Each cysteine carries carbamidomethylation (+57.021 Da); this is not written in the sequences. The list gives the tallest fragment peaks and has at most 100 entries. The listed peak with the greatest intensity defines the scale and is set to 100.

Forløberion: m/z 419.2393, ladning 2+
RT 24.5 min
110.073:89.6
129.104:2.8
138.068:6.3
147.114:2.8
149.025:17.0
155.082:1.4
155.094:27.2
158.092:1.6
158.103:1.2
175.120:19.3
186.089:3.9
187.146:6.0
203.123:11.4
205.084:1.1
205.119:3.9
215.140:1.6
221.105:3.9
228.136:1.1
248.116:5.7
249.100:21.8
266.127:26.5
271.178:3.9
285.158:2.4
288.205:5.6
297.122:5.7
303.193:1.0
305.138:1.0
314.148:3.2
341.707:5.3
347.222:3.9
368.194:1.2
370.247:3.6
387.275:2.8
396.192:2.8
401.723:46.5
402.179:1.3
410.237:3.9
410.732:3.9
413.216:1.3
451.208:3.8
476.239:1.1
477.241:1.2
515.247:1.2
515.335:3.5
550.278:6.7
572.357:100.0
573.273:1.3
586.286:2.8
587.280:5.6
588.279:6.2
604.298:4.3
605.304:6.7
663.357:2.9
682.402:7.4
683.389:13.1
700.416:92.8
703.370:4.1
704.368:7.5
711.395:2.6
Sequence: HQGQVLR, near certain
Bond coverage: 6 of 6
Protein's organism: Homo sapiens
Observed mass: 836.464 Da
Interpreted peaks: 110.073 Imm-H; 158.092 y1-NH3; 175.120 y1; 186.089 QG internal; 228.136 QV internal; 248.116 b2-H2O; 249.100 b2-NH3; 266.127 b2; 271.178 y2-NH3; 285.158 GQV internal; 288.205 y2; 305.138 b3-H2O; 314.148 QGQ internal; 370.247 y3-NH3; 387.275 y3; 410.237 precursor-H2O++; 410.732 precursor-NH3++; 413.216 QGQV internal; 451.208 b4; 515.335 y4; 550.278 b5; 572.357 y5; 663.357 b6; 683.389 y6-NH3; 700.416 y6

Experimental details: The sample was obtained from Homo sapiens. Proteolysis: trypsin. Precursors were fragmented using HCD.